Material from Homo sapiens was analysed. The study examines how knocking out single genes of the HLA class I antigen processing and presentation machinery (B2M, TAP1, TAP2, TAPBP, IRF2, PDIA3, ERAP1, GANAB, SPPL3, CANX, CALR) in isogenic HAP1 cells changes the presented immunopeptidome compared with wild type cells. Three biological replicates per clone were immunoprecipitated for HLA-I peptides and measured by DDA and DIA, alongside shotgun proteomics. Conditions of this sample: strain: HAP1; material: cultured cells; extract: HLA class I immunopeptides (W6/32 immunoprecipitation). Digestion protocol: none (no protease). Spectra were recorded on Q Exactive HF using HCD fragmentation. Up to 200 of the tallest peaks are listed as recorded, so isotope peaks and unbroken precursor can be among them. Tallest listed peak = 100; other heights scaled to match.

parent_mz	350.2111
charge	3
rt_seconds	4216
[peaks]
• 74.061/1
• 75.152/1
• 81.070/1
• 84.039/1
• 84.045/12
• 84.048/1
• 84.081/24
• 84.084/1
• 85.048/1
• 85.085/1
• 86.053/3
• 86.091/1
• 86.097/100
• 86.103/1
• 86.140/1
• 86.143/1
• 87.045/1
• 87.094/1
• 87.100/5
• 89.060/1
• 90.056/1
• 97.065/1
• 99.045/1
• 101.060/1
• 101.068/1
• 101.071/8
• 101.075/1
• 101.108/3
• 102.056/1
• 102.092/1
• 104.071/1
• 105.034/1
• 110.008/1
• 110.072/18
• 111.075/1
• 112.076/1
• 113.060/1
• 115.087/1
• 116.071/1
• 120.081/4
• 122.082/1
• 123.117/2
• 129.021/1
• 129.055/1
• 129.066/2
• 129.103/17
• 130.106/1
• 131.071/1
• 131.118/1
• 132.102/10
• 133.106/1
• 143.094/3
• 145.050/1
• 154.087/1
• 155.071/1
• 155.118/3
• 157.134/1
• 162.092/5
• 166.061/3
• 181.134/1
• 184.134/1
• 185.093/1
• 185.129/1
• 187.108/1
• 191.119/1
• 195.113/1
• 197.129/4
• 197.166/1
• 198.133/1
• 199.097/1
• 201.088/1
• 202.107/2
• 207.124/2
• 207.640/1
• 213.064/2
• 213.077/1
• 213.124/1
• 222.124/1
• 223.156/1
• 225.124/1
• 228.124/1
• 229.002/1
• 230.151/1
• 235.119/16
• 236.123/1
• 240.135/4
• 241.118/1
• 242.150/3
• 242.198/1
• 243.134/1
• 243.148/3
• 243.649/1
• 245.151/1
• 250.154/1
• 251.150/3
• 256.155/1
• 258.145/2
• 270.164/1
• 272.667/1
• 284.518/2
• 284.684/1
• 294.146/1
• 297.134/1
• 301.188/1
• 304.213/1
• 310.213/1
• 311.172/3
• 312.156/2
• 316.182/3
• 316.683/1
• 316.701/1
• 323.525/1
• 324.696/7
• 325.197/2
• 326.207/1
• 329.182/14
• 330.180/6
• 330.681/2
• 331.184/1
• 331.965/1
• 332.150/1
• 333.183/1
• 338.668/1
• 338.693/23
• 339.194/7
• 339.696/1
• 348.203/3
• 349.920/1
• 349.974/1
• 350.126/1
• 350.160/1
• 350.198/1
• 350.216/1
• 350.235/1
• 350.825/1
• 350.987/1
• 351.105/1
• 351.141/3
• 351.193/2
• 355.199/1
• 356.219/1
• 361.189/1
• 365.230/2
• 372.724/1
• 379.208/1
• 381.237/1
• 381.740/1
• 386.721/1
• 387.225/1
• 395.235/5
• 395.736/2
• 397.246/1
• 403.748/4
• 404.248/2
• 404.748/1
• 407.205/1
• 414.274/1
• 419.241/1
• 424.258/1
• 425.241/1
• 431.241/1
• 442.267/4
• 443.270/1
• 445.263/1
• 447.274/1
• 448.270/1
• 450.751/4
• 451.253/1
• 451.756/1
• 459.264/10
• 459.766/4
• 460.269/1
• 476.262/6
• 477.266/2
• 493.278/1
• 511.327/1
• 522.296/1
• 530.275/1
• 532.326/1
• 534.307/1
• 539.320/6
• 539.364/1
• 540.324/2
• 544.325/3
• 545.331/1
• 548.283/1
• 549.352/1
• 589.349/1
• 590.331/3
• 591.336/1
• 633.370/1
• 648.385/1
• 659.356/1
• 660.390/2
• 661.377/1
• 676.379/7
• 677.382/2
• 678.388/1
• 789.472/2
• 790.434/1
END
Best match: KEALPHLQI
Conf.: firm
Other contenders: nothing close
Molecular formula: C48H81N13O13 | Monoisotopic mass: 1047.6077 Da | Error: +3.6 ppm | Bond coverage: 7 of 8 | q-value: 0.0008 | Protein's organism: Homo sapiens | Residues the ladder does not order: K1-E2
Labelled peaks: 84.045 (Imm-E-H2O) | 84.081 (Imm-K-NH3) | 85.085 (Imm-K-NH3 isotope) | 86.097 (Imm-L/I) | 101.071 (Imm-Q) | 101.108 (a1) | 102.056 (Imm-E) | 110.072 (Imm-H) | 111.075 (Imm-H isotope) | 132.102 (y1) | 133.106 (y1 isotope) | 157.134 (int(AL-CO)) | 185.129 (int(AL)) | 201.088 (int(EA)) | 207.124 (int(PH-CO)) | 213.124 (b4-NH3^2) | 223.156 (int(HL-CO)) | 230.151 (a2) | 235.119 (int(PH)) | 236.123 (int(PH) isotope) | 240.135 (b2-H2O) | 241.118 (b2-NH3) | 242.150 (y2-H2O) | 243.134 (y2-NH3) | 251.150 (int(HL)) | 258.145 (b2) | 270.164 (b5^2) | 301.188 (a3) | 311.172 (b3-H2O) | 312.156 (b3-NH3) | 329.182 (b3) | 330.180 (b6-NH3^2) | 330.681 (b6-NH3^2 isotope) | 331.184 (b6-NH3^2 2nd isotope) | 338.693 (b6^2) | 339.194 (b6^2 isotope) | 339.696 (b6^2 2nd isotope) | 348.203 (int(LPH)) | 356.219 (y3-NH3) | 379.208 (int(HLQ)) | 386.721 (b7-NH3^2) | 387.225 (b7-NH3^2 isotope) | 395.235 (b7^2) | 395.736 (b7^2 isotope) | 414.274 (a4) | 419.241 (int(ALPH)) | 424.258 (b4-H2O) | 425.241 (b4-NH3) | 442.267 (b4) | 443.270 (b4 isotope) | 450.751 (b8-NH3^2) | 451.253 (b8-NH3^2 isotope) | 451.756 (b8-NH3^2 2nd isotope) | 459.264 (b8^2) | 459.766 (b8^2 isotope) | 460.269 (b8^2 2nd isotope) | 476.262 (int(PHLQ)) | 477.266 (int(PHLQ) isotope) | 493.278 (y4-NH3) | 511.327 (a5) | 522.296 (b5-NH3) | 539.320 (b5) | 540.324 (b5 isotope) | 590.331 (y5-NH3) | 591.336 (y5-NH3 isotope) | 648.385 (a6) | 659.356 (b6-NH3) | 676.379 (b6) | 677.382 (b6 isotope) | 678.388 (b6 2nd isotope)